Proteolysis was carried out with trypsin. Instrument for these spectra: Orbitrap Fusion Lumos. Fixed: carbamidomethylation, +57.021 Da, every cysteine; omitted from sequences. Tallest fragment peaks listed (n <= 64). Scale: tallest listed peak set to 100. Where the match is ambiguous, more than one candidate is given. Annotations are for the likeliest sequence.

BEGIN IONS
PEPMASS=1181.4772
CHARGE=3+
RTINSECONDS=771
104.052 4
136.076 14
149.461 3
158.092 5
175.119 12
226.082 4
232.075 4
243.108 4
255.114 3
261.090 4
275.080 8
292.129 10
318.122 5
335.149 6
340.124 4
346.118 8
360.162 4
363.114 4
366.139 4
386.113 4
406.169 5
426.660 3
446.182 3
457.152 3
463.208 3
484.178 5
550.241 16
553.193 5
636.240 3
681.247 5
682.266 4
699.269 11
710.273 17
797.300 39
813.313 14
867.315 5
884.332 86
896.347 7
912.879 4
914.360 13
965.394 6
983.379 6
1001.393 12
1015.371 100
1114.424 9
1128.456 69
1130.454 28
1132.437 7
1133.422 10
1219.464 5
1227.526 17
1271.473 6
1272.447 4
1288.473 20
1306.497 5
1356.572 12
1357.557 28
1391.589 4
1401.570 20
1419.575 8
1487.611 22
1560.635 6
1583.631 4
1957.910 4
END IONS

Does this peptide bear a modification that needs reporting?
No.

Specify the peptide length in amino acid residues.
31 residues in total.

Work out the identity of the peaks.
104.05: immonium M, 136.08: immonium Y, 158.09: y1-NH3, 175.12: y1, 232.08: int CA, 243.11: int QN, 261.09: int ME, 275.08: int NC, 292.13: int YQ, 318.12: y2-NH3, 335.15: y2, 340.12: b3, 346.12: int NCA, 360.16: int MEV, 363.11: int CAM, 406.17: int YQN, 446.18: y3-NH3, 463.21: y3, 484.18: b5, 550.24: y4, 699.27: b7, 710.27: y5, 797.30: y6, 813.31: b8, 867.32: y7-NH3, 884.33: y7, 896.35: b9-H2O, 912.88: b17++, 914.36: b9, 983.38: b10-H2O, 1001.39: b10, 1015.37: y8, 1114.42: b11-H2O, 1128.46: y9, 1132.44: b11, 1219.46: b12, 1227.53: y10, 1288.47: b13-H2O, 1306.50: b13, 1356.57: y11, 1391.59: a14, 1401.57: b14-H2O, 1419.58: b14, 1487.61: y12

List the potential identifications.
#1 SDHGSSQNTSMSSIYQNCAMEVLMSSCSQCR: 0.99

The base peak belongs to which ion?
The ion observed at m/z 1015.371 is y8. It represents the last 8 residues (MSSCSQCR), charge 1+.

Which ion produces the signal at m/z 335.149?
Ion: y2. m/z: 335.149. Corresponds to the last 2 residues (CR), charge 1+.

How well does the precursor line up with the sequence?
m/z (calc) = 1181.4771; error = +0.1 ppm.